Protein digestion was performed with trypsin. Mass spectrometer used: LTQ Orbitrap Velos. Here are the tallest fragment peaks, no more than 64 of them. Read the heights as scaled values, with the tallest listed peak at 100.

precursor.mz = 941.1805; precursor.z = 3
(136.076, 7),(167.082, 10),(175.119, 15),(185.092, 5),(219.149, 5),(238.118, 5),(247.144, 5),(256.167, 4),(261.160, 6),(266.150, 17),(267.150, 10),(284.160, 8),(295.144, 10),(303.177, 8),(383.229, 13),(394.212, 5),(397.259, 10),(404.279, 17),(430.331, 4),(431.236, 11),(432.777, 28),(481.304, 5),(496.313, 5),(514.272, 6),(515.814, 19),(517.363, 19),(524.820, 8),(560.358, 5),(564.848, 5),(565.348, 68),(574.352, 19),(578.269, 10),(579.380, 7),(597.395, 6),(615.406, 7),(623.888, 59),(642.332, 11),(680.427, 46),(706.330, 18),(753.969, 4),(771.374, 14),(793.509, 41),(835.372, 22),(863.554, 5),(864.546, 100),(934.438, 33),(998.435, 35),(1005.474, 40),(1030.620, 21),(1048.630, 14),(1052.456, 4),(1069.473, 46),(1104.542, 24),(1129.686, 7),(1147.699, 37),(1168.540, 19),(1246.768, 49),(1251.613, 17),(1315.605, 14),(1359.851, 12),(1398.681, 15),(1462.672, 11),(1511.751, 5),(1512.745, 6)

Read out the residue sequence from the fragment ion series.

The 3+ precursor at m/z 941.1805 corresponds to a neutral mass of 2820.520 Da.

y series | from C-terminus | start H2O + H+ (19.018):
y1 175.119: +156.101 = R
y2 303.177: +128.058 = Q
y3 431.236: +128.059 = Q
y4 578.269: +147.033 = M(+15.99)
y5 706.330: +128.061 = Q
y6 835.372: +129.042 = E
y7 998.435: +163.063 = Y
y8 1069.473: +71.038 = A
y9 1168.540: +99.067 = V
y10 1315.605: +147.065 = F
y11 1462.672: +147.067 = F
What remains between the final y ion and the whole peptide (MH+)? 1358.85 = residues not identified by this step

The b ions, taken from the N-terminus, build up from a proton (1.007):
b1 404.279: +403.272 = V with the terminal +304.21
b2 517.363: +113.084 = L/I
b3 680.427: +163.064 = Y
b4 793.509: +113.082 = L/I
b5 864.546: +71.037 = A
b7 1048.630: +184.084 = a gap that fits P + S (order open)
b8 1147.699: +99.069 = V
b9 1246.768: +99.069 = V
b10 1359.851: +113.083 = L/I

These steps get as far as (itraq8)-VLYLA[184.084]VVLFFVAYEQM(ox)QQR, leaving the gaps open. Leu and Ile weigh the same, so both are written L.

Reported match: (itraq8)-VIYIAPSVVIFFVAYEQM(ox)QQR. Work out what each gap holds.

The gap of 184.084 is PS, calculated 184.085.
The peptide's calculated mass is 2820.519 Da.

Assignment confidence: confident, 99%
What each peak is: [(136.076, "immonium Y"), (167.082, "internal PS-H2O"), (175.119, "y1"), (185.092, "internal PS"), (219.149, "internal FV-CO"), (247.144, "internal FV"), (261.160, "internal IF"), (266.150, "internal PSV-H2O"), (267.150, "internal FF-CO"), (284.160, "internal PSV"), (295.144, "internal FF"), (303.177, "y2"), (383.229, "internal PSVV"), (394.212, "internal FFV"), (404.279, "b1"), (431.236, "y3"), (496.313, "internal PSVVI"), (514.272, "y4-CH4SO"), (517.363, "b2"), (578.269, "y4"), (642.332, "y5-CH4SO"), (680.427, "b3"), (706.330, "y5"), (771.374, "y6-CH4SO"), (793.509, "b4"), (835.372, "y6"), (864.546, "b5"), (934.438, "y7-CH4SO"), (998.435, "y7"), (1005.474, "y8-CH4SO"), (1030.620, "b7-H2O"), (1048.630, "b7"), (1069.473, "y8"), (1104.542, "y9-CH4SO"), (1129.686, "b8-H2O"), (1147.699, "b8"), (1168.540, "y9"), (1246.768, "b9"), (1251.613, "y10-CH4SO"), (1315.605, "y10"), (1359.851, "b10"), (1398.681, "y11-CH4SO"), (1462.672, "y11"), (1511.751, "y12-CH4SO"), (1512.745, "y12-CH4SO 13C")]